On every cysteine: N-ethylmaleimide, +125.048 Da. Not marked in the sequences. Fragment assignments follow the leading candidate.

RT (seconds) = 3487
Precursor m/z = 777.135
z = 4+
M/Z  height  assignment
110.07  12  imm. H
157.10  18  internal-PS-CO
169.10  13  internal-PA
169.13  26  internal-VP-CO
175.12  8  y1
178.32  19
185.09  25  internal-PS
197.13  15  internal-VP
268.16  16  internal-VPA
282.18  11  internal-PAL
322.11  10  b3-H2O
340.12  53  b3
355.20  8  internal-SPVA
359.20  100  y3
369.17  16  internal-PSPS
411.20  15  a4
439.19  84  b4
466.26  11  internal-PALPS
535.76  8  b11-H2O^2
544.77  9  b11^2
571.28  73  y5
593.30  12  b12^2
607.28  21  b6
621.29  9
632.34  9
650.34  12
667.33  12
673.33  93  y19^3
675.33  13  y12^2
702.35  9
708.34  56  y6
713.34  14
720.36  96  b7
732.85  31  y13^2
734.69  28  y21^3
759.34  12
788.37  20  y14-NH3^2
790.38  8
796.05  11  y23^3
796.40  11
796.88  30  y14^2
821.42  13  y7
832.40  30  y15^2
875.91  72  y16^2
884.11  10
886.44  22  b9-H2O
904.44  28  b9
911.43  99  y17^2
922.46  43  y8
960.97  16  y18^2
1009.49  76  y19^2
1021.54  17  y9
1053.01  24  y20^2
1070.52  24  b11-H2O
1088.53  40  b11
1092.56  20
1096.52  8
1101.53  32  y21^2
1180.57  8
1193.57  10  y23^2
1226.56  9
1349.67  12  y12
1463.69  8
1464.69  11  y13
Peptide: SDHVPALPSPSPVASAQDEQAVTLHPDPSR
How sure: 0.99
Not ruled out: none found
Elemental formula: C133H209N39O47
Calculated mass: 3104.5163 Da
Share of listed intensity explained: 90%
Backbone bonds with an ion: 21 of 29
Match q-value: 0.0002
Source protein: BY PROTMAP: gi|472587499|gb|EMS24995.1| mitochondrial protein [Rhodosporidium toruloides NP11] gi|647398548|emb|CDR42565.1| RHTO0S07e01288g1_1 [Rhodosporidium toruloides] (FGENESH: predicted gene_12.51, A0A0K3CNI4)
Residues: 356-385
Protein's organism: Rhodotorula toruloides

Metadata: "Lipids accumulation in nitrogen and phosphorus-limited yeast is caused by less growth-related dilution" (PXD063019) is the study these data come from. Organisms in this study: Yarrowia lipolytica and Rhodotorula toruloides. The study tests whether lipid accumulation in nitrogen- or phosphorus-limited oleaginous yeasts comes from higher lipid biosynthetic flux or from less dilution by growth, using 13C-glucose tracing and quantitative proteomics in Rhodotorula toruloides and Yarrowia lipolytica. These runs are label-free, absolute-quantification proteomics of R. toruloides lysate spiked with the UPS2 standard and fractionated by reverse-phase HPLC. Experimental condition: strain: IFO0880; material: cells; method: label-free data-dependent acquisition, Orbitrap Fusion Lumos. Digestion enzyme: trypsin. Which fragmentation method? HCD.